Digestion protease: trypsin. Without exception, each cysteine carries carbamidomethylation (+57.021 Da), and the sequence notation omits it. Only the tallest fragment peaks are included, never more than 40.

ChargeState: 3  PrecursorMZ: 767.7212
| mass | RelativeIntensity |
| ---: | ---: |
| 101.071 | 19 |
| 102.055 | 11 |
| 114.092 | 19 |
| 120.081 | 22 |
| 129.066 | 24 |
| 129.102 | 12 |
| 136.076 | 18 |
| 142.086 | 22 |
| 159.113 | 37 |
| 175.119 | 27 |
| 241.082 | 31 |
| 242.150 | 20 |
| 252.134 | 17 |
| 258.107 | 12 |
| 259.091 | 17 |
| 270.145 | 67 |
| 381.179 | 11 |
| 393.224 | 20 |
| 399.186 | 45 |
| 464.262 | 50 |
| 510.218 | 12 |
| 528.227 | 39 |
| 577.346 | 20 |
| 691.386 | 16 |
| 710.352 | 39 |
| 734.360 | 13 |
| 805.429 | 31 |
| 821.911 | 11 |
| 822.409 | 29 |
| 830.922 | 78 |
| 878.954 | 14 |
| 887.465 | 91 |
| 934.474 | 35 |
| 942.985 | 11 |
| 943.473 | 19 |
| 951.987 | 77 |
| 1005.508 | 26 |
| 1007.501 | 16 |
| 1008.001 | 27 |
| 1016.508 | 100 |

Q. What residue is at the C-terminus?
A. R, that is, arginine.

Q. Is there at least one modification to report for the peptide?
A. Yes, the peptide is modified: formylation on the N-terminus.

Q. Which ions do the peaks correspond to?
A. 101.071 immonium Q; 102.055 immonium E; 114.092 a1; 120.081 immonium F; 142.086 b1; 175.119 y1; 241.082 int. EE-H2O; 242.150 a2; 252.134 b2-H2O; 258.107 int. QE; 259.091 int. EE; 270.145 b2; 381.179 b3-H2O; 393.224 y3; 399.186 b3; 464.262 y4; 510.218 b4-H2O; 528.227 b4; 577.346 y5; 691.386 y6; 710.352 y12^2; 805.429 y7; 821.911 y14-H2O^2; 822.409 y14-NH3^2; 830.922 y14^2; 878.954 y15-NH3^2; 887.465 y15^2; 934.474 y8; 942.985 y16-H2O^2; 943.473 y16-NH3^2; 951.987 y16^2; 1005.508 y9; 1007.501 y17-H2O^2; 1008.001 y17-NH3^2; 1016.508 y17^2

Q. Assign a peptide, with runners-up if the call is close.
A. [Formyl]-LQEEIQLREEAENNLAAFR (0.90)

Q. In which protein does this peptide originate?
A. Desmin (Des, P31001), residues 193 to 211.